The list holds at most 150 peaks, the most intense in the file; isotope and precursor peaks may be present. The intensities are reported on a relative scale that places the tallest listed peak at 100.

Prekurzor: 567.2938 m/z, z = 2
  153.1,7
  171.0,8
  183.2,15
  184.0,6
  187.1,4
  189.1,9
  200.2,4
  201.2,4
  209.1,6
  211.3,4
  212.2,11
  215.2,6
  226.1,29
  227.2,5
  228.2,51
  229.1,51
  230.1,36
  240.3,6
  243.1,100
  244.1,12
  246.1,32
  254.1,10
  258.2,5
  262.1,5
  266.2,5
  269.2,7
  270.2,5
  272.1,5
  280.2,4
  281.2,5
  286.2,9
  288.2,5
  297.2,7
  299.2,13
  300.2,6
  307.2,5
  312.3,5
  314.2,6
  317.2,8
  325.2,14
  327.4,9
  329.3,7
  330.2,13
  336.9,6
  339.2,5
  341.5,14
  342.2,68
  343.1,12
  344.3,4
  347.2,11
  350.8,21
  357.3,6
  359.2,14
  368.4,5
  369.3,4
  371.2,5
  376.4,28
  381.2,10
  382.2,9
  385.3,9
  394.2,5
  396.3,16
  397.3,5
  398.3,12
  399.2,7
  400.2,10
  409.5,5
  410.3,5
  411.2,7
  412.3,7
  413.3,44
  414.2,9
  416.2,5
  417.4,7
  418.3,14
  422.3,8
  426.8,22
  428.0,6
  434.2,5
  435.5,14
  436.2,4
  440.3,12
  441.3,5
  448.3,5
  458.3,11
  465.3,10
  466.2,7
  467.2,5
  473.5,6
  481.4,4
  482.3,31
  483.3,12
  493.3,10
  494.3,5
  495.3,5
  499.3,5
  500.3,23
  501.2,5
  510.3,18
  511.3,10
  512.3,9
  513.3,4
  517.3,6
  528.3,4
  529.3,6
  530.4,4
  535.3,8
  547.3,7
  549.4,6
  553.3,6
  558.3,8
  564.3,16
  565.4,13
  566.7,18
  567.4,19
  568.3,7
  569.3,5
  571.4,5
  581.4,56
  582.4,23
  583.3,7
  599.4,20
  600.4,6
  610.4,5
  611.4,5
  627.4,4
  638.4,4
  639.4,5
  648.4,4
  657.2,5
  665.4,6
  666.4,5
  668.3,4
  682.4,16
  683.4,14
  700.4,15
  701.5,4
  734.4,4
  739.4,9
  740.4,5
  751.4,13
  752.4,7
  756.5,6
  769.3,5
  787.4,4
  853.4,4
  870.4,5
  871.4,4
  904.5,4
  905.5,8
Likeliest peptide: NQVASVTSTQV
Confidence: almost certain, 99%
PTMs: none
Elemental formula: C46H80N14O19
Explained intensity: 41%
Cleavages seen: 8 of 10
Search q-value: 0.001
Measured neutral mass: 1132.573 Da
Annotation: 215.2 (a2), 226.1 (b2-NH3), 228.2 (y2-H2O), 229.1 (y2-NH3), 243.1 (b2), 246.1 (y2), 314.2 (a3), 325.2 (b3-NH3), 330.2 (y3-NH3), 342.2 (b3), 347.2 (y3), 385.3 (a4), 396.3 (b4-NH3), 397.3 (b4-NH3 iso1), 413.3 (b4), 414.2 (b4 iso1), 416.2 (y4-H2O), 434.2 (y4), 482.3 (b5-H2O), 500.3 (b5), 501.2 (b5 iso1), 517.3 (y5-H2O), 535.3 (y5), 581.4 (b6-H2O), 599.4 (b6), 600.4 (b6 iso1), 682.4 (b7-H2O), 700.4 (b7), 701.5 (b7 iso1), 787.4 (b8)

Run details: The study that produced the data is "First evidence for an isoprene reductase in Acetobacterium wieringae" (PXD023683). Sample details: organism: enrichment culture (Acetobacterium wieringae and Comamonas sp.); material: cells; medium: H2/bicarbonate minimal medium; treatment: no isoprene; time: 10 days. The digestion used trypsin. Instrument: Orbitrap Fusion Lumos (fragmentation by HCD). Fragment masses are of low resolution, good to about 0.5 m/z.